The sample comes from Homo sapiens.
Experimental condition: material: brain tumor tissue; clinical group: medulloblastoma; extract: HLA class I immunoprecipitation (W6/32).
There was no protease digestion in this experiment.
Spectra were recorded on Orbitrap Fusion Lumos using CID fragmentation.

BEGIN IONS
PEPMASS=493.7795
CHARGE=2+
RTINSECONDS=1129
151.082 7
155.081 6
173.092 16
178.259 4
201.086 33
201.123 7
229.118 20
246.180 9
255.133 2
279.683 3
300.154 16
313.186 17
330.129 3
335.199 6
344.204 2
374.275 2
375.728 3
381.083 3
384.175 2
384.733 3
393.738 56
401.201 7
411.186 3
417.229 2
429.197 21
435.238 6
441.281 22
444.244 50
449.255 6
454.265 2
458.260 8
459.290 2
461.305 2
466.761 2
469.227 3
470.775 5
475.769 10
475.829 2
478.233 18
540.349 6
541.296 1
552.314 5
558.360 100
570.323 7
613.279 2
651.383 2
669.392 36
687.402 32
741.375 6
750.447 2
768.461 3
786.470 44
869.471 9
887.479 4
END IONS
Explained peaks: 246.180 = y2 +KV, 374.275 = y3 +K, 461.305 = y4 +S, 558.360 = y5 +P, 279.683 = y5++, 687.402 = y6 +E, 344.204 = y6++, 786.470 = y7 +V, 393.738 = y7++, 458.260 = y8++ +E, 201.086 = b2 +AE, 300.154 = b3 +V, 429.197 = b4 +E, 613.279 = b6 +PS, 741.375 = b7 +K, 869.471 = b8 +K, 435.238 = b8++, 540.349 = y5-H2O, 669.392 = y6-H2O, 335.199 = y6-H2O++, 768.461 = y7-H2O, 384.733 = y7-H2O++, 449.255 = y8-H2O++, 411.186 = b4-H2O, 173.092 = a2, 401.201 = a4, 201.123 = int EV-CO, 229.118 = int EV, 313.186 = int PSK, 441.281 = int PSKK
Leading candidate: AEVEPSKKV [confident]
Elemental formula: C43H75N11O15
Theoretical neutral mass: 985.5444 Da
Intensity explained: 78%
Backbone bonds with an ion: 8 of 8
Neutral mass: 985.544 Da
Order not fixed by the main ion series: none